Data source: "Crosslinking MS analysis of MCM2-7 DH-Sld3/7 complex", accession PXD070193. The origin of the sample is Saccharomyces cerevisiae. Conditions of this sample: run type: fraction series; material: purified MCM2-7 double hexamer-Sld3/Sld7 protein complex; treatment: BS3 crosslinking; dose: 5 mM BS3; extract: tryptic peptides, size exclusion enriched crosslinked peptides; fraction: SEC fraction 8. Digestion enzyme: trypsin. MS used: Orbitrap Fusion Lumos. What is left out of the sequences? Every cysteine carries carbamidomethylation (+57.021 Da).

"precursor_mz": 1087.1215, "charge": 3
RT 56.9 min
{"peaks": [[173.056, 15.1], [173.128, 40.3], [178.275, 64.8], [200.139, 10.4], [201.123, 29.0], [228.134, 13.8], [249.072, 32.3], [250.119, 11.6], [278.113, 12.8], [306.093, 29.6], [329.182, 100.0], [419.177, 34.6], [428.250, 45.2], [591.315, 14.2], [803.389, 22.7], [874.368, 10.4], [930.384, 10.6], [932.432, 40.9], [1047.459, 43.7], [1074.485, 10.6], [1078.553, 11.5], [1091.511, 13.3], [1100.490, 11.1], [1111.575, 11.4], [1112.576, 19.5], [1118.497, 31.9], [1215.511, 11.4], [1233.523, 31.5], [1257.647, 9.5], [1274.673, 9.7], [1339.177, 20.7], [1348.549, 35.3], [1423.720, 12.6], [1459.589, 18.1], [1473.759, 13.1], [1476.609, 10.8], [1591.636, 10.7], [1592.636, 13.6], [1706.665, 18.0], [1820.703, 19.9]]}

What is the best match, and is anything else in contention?
SIQVYNSNNAANYNDDQDDADERDLLGDD
Match confidence: 99%

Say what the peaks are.
249.072 -> y(2) +DD; 306.093 -> y(3) +G; 419.177 -> y(4) +L; 803.389 -> y(7) +RDL; 932.432 -> y(8) +E; 1047.459 -> y(9) +D; 1118.497 -> y(10) +A; 1233.523 -> y(11) +D; 1348.549 -> y(12) +D; 1476.609 -> y(13) +Q; 1591.636 -> y(14) +D; 1706.665 -> y(15) +D; 1820.703 -> y(16) +N; 201.123 -> b(2) +SI; 329.182 -> b(3) +Q; 428.250 -> b(4) +V; 591.315 -> b(5) +Y; 1091.511 -> b(10); 1100.490 -> y(10)-H2O; 1215.511 -> y(11)-H2O; 1459.589 -> y(13)-NH3; 1074.485 -> b(10)-NH3; 173.128 -> a(2); 173.056 -> internal GD; 200.139 -> internal QV-CO; 228.134 -> internal QV; 250.119 -> internal YN-CO; 278.113 -> internal YN; 1592.636 -> y(14) M+1